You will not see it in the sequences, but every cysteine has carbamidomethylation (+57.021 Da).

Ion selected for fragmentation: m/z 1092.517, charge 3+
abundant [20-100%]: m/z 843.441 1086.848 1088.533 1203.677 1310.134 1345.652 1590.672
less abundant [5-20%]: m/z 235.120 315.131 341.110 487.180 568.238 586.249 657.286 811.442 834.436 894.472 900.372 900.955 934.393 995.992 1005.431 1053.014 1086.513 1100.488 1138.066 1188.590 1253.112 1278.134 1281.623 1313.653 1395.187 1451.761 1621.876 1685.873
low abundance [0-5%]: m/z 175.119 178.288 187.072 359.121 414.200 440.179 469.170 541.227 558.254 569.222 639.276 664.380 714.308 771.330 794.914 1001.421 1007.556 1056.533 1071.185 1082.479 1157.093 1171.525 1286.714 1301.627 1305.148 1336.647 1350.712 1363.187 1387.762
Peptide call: GDGEQVAGGETVANW(+3.99)DPHTM(+15.99)PVITEVSGFVR
Conf.: 0.90
Mods: oxidation to kynurenine on W15 and oxidation on M20; Monoisotopic mass: 3274.5201 Da; Bonds covered: 21 of 30; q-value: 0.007; Observed mass: 3274.529 Da
Matched peaks: 175.119 (y1), 187.072 (internal-GE), 235.120 (internal-PH), 315.131 (internal-GEQ), 341.110 (b4-H2O), 359.121 (b4), 414.200 (internal-GEQV), 469.170 (b5-H2O), 487.180 (b5), 558.254 (a6), 568.238 (b6-H2O), 569.222 (b6-NH3), 586.249 (b6), 639.276 (b7-H2O), 657.286 (b7), 664.380 (y6), 714.308 (b8), 771.330 (b9), 794.914 (y14^2+), 811.442 (y15-CH4SO^2+), 834.436 (y15-H2O^2+), 843.441 (y15^2+), 894.472 (y8), 900.372 (b10), 900.955 (y16^2+), 995.992 (y17^2+), 1001.421 (b11), 1007.556 (y9), 1053.014 (y18^2+), 1056.533 (y19-CH4SO^2+), 1071.185 (parent-CH4SO^3+), 1082.479 (b12-H2O), 1086.513 (parent-H2O^3+), 1086.848 (parent-NH3^3+), 1088.533 (y19^2+), 1100.488 (b12), 1138.066 (y20^2+), 1171.525 (b13), 1188.590 (y21^2+), 1203.677 (y11), 1253.112 (y22^2+), 1278.134 (y24-CH4SO^2+), 1281.623 (y23^2+), 1286.714 (y12-CH4SO), 1301.627 (y24-NH3^2+), 1310.134 (y24^2+), 1313.653 (y25-CH4SO^2+), 1336.647 (y25-H2O^2+), 1345.652 (y25^2+), 1350.712 (y12), 1363.187 (y26-CH4SO^2+), 1387.762 (y13-CH4SO), 1395.187 (y26^2+), 1451.761 (y13), 1590.672 (b16), 1621.876 (y15-CH4SO), 1685.873 (y15)

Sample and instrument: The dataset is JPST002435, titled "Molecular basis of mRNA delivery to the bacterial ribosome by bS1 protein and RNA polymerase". Organism(s): Escherichia coli. Sample details: fraction: peptide SEC fraction 6. Protease: trypsin. Fragment spectra were generated by HCD and measured on Orbitrap Fusion Lumos.